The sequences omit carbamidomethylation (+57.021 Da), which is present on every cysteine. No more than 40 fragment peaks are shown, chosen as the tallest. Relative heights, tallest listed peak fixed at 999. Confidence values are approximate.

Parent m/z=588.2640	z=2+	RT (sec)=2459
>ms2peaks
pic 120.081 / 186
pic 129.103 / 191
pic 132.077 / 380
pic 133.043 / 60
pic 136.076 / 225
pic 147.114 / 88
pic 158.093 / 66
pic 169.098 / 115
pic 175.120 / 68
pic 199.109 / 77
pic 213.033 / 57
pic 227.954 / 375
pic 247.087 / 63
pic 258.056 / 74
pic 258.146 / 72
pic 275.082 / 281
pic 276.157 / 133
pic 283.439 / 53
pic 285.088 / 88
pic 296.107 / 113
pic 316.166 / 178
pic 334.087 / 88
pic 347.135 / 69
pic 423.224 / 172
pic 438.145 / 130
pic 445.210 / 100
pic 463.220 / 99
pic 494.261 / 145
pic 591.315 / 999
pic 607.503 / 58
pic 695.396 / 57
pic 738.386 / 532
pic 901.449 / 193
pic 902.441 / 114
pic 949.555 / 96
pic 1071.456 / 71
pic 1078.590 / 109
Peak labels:
immonium F: 120.081
y1-H2O: 129.103
immonium C(cam): 133.043
immonium Y: 136.076
y1: 147.114
int(PA): 169.098
a2: 247.087
b2-NH3: 258.056
y2-H2O: 258.146
b2: 275.082
y2: 276.157
int(FPA): 316.166
y3: 423.224
b3: 438.145
int(PAFE): 445.210
y4: 494.261
y5: 591.315
y6: 738.386
y7: 901.449
Peptide candidates:
1. NCYFPAFEK, high, 99%
Mods: only the fixed ones
Mass error: +1.5 ppm
Bond coverage: 7 of 8
Protein match: Glutathione S-transferase (LOC101714852, G5BC72)
Position in protein: 130-138
Precursor neutral mass: 1174.513 Da
Residues whose order the peaks leave open: N1-C2

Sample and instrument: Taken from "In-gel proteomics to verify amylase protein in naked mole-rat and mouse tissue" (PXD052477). Species listed for the study: Mus musculus and Heterocephalus glaber. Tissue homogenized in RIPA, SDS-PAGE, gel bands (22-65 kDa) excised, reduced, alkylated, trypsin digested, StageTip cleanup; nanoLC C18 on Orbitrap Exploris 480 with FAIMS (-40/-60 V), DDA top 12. Recorded for this sample: extract: in-gel tryptic digest. Digestion was done with trypsin. Measured on Orbitrap Exploris 480 (HCD).